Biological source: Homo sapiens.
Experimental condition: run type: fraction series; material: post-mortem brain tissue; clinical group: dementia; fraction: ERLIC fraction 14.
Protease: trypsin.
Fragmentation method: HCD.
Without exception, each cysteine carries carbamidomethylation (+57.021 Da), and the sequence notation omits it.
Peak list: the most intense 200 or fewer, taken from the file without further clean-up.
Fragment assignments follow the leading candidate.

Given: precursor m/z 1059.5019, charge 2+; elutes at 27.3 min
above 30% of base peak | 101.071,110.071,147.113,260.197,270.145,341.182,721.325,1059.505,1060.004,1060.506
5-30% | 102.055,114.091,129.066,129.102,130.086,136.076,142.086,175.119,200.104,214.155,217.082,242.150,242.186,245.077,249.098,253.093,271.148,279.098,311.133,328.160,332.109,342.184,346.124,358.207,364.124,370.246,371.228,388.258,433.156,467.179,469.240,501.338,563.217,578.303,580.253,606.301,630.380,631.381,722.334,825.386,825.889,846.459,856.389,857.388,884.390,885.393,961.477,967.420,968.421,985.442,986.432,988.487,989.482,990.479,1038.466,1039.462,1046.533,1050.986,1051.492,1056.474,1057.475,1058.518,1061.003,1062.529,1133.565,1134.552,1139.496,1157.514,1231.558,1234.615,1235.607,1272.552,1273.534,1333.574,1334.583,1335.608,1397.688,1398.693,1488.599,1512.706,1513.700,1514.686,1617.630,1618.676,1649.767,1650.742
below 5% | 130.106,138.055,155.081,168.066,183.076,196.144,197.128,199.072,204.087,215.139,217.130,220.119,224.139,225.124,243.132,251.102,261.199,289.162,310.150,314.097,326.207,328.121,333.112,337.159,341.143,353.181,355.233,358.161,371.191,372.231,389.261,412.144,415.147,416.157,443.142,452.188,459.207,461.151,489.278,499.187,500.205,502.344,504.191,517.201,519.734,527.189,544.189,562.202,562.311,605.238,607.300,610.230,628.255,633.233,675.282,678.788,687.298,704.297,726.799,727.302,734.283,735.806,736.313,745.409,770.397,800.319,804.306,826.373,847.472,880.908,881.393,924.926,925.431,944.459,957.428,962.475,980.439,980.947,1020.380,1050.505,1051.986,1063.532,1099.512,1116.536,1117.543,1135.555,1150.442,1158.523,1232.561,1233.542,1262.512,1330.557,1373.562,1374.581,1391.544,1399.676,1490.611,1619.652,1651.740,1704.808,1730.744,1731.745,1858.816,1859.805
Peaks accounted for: b2 = 270.145 | prec(2+)+2i = 1060.506 | b3 = 341.182 | Q immonium = 101.071 | y2 = 260.197 | prec(2+) = 1059.505 | H immonium = 110.071 | b6 = 721.325 | prec(2+)+i = 1060.004 | y1 = 147.113 | y1-H2O = 129.102 | b1 = 142.086 | b7 = 884.390 | a1 = 114.091 | y3-NH3 = 371.228 | a2 = 242.150 | b9 = 1056.474 | y4 = 501.338 | int(HD) = 253.093 | b8 = 985.442 | int(TD) = 217.082 | y3-H2O = 370.246 | y1-NH3 = 130.086 | int(DTD) = 332.109 | y5 = 630.380 | y11 = 1234.615 | y3 = 388.258 | y13 = 1512.706 | b5 = 606.301 | y7 = 846.459 | y9 = 1062.529 | int(QAQ) = 328.160 | int(DE) = 245.077 | y13+i = 1513.700 | y10 = 1133.565 | y12 = 1397.688 | y14 = 1649.767 | prec(2+)+3i = 1061.003 | b2+i = 271.148 | int(TDE) = 346.124 | y12+i = 1398.693 | y14(2+) = 825.386 | y14(2+)+i = 825.889 | b6+i = 722.334 | b9-H2O = 1038.466 | b11 = 1272.552 | Y immonium = 136.076 | y11+i = 1235.607 | b7+i = 885.393 | b8-H2O = 967.420 | int(QA) = 200.104 | b9+i = 1057.475 | int(TDTD) = 433.156 | a5 = 578.303 | y8 = 961.477 | b8-H2O+i = 968.421 | y5+i = 631.381 | b3+i = 342.184 | b10 = 1157.514 | E immonium = 102.055 | prec-NH3(2+) = 1050.986 | b9-H2O+i = 1039.462 | y2-H2O = 242.186 | a7 = 856.389 | a7+i = 857.388 | b4 = 469.240 | int(DY) = 279.098 | prec-NH3(2+)+i = 1051.492 | b10-H2O = 1139.496 | y6 = 745.409 | b15+i = 1731.745 | b16 = 1858.816 | y3-NH3+i = 372.231 | int(DTDE) = 461.151 | y15-NH3(2+) = 880.908 | y10-NH3+i = 1117.543 | y17-NH3(2+) = 980.439 | b16+i = 1859.805 | int(AQHD) = 452.188 | int(DEL) = 358.161 | y17-NH3(2+)+i = 980.947 | b10+i = 1158.523 | int(HDY) = 416.157 | y10-NH3 = 1116.536 | b6-NH3 = 704.297 | b13-H2O(2+) = 735.806 | b5+i = 607.300 | y4+i = 502.344 | int(ELQ-H2O) = 353.181 | y2+i = 261.199 | y8-NH3 = 944.459 | int(EL-H2O) = 225.124 | prec-H2O(2+) = 1050.505 | b9-H2O(2+) = 519.734 | int(DY-CO) = 251.102 | int(TDEL) = 459.207 | int(DTD-H2O) = 314.097 | int(TD-H2O) = 199.072 | y8+i = 962.475 | int(EL) = 243.132 | y9+i = 1063.532 | prec-NH3(2+)+2i = 1051.986 | y3+i = 389.261 | b12(2+) = 687.298 | b15 = 1730.744 | y1-H2O+i = 130.106 | b13-H2O(2+)+i = 736.313 | int(ELQ) = 371.191 | int(HDYT) = 517.201 | int(LQL) = 355.233 | int(AQH) = 337.159 | int(DTD)+i = 333.112 | int(EL-CO) = 215.139 | b12-NH3(2+) = 678.788 | y16(2+) = 924.926 | y16(2+)+i = 925.431
Proposed sequence: [+42.0106]-VQAQHDYTATDTDELQLK (99%)
Molecular formula: C90H140N24O35
Calculated mass: 2116.9913 Da
Mass error: -1.0 ppm
Explained intensity: 79%
Cleavages seen: 17 of 17
Observed mass: 2116.989 Da
Residues the ladder does not order: none